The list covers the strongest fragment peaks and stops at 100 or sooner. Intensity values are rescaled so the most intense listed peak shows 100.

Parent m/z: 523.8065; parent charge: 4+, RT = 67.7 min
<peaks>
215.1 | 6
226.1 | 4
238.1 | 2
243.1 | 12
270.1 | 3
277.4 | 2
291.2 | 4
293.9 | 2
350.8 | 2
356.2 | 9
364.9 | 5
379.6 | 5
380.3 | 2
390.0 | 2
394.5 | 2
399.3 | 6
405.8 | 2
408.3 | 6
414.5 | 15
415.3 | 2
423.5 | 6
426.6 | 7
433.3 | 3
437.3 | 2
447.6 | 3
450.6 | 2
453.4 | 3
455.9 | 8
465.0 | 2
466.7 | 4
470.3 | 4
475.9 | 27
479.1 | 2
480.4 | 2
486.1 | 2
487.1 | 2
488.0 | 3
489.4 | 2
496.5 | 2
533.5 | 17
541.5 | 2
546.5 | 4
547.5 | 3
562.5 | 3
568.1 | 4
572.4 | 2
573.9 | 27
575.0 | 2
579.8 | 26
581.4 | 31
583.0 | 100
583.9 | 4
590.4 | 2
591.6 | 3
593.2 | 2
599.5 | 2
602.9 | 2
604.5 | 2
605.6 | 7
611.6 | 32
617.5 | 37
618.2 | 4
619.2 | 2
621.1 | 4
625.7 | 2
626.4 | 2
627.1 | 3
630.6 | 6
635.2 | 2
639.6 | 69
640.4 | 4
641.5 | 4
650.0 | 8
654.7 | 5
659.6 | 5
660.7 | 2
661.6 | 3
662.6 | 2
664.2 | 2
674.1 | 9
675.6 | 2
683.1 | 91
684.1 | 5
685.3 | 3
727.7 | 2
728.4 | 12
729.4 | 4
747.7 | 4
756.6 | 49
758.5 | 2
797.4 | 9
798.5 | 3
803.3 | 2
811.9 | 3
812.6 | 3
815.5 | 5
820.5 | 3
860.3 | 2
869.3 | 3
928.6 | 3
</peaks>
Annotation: 433.3 y3 +TK(+57.02)K; 546.5 y4 +I; 659.6 y5 +L; 475.9 y7++ +YK; 533.5 y8++ +D; 583.0 y9++ +V; 639.6 y10++ +I; 683.1 y11++ +S; 756.6 y12++ +F; 579.8 y14+++ +PQ; 617.5 y15+++ +L; 243.1 b2 +IE; 356.2 b3 +L; 453.4 b4 +P; 581.4 b5 +Q; 728.4 b6 +F; 815.5 b7 +S; 928.6 b8 +I; 674.1 y11-H2O++; 797.4 b7-H2O; 573.9 y9-H2O++ or y14-H2O+++; 660.7 y5 isotope; 729.4 b6 isotope
Call: IELPQFSIVDYKLITK(+57.02)K
Chance of being right: 65%
Other contenders: IELPQFSIVDYKLITKK(+57.02) (5%)
Observed mass: 2091.197 Da

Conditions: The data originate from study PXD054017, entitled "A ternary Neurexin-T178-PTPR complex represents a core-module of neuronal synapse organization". Species in the dataset: Mus musculus and Rattus norvegicus. Recorded for this sample: material: brain membrane fraction; treatment: affinity purification with anti-GBRA1; method: Orbitrap Elite, CID top10. Proteins were proteolysed with trypsin. Expect fragment mass errors of up to 0.5 m/z.